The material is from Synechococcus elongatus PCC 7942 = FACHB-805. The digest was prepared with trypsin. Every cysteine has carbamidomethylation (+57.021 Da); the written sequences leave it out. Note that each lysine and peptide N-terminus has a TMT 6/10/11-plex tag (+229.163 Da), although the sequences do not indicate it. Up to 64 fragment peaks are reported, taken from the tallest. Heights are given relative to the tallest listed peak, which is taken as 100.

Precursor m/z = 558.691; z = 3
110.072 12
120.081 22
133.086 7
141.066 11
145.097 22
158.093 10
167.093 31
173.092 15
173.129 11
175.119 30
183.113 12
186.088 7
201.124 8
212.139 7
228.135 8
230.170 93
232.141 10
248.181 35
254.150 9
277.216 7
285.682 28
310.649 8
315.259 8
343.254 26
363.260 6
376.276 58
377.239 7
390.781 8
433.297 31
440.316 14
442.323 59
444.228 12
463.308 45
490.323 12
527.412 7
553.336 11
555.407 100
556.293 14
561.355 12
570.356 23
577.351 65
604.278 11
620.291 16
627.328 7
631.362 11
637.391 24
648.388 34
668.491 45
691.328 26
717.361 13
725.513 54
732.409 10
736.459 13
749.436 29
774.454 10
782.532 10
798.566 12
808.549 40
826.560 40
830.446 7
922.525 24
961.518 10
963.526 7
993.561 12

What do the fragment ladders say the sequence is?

The precursor ion at m/z 558.691 carries charge 3+, so its neutral mass is 1673.051 Da.

Starting from water plus a proton (19.018), the y series reads from the C-terminus:
y1 376.276: +357.258 = K(+229.16)
y2 463.308: +87.032 = S
y3 577.351: +114.043 = N
y4 648.388: +71.037 = A
y5 749.436: +101.048 = T
From the last y ion to the intact peptide (MH+): 924.62 = residues left unassigned

b ladder as read from the N-terminus, with a proton (1.007) as the base:
b1 343.254: +342.247 = L/I with the terminal +229.16
b2 442.323: +99.069 = V
b3 555.407: +113.084 = L/I
b4 668.491: +113.084 = L/I
b5 725.513: +57.022 = G
b6 826.560: +101.047 = T

Given the precursor mass, the b ion at 826.560 and the y ion at 749.436 break bonds that are 99.07 apart: V

The peptide comes out as LVILGTVTANSK, calculated mass 1673.049 Da. The ladders do not distinguish L from I.

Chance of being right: 0.99
Labelled peaks:
555.41,b3
230.17,whole tag
577.35,y3
442.32,b2
376.28,y1
725.51,b5
668.49,b4
463.31,y2
808.55,b6-H2O
826.56,b6
648.39,y4
749.44,y5
343.25,b1
145.10,int(TA-CO)
173.09,int(TA)
798.57,a6
183.11,int(TV-H2O)
631.36,y4-NH3
173.13,int(TV-CO)
732.41,y5-NH3
158.09,int(AN-CO)
201.12,int(TV)
315.26,a1
186.09,int(AN)
527.41,a3